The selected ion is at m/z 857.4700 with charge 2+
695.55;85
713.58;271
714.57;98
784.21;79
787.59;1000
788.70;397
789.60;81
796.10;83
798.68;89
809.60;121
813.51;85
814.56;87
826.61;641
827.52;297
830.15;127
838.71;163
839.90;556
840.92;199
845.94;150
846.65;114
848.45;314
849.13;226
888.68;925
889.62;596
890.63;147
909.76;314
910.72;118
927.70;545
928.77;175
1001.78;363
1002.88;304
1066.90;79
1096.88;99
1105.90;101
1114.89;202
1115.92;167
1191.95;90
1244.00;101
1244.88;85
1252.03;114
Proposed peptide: EEVLELLTPIISDSR (prob. 90%)
Elemental formula: C75H128N18O27
Calculated monoisotopic mass: 1712.9196 Da
Mass error: +3.4 ppm
Matched intensity: 66%
Precursor neutral mass: 1712.925 Da
Peak identities: 695.55 b6-H2O, 713.58 b6, 714.57 b6 13C, 784.21 y14-H2O^2+, 787.59 y7, 788.70 y7 13C, 798.68 a7, 826.61 b7, 827.52 b7 13C, 848.45 parent-H2O^2+, 888.68 y8, 889.62 y8 13C, 927.70 b8, 928.77 b8 13C, 1001.78 y9, 1114.89 y10, 1115.92 y10 13C, 1244.00 y11, 1244.88 y11 13C

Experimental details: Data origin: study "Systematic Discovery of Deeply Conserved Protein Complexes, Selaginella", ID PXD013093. This sample is of Selaginella moellendorffii origin. Proteolysis was carried out with trypsin. These spectra were measured on Orbitrap Fusion Lumos. Fragment m/z values are accurate only to about 0.5.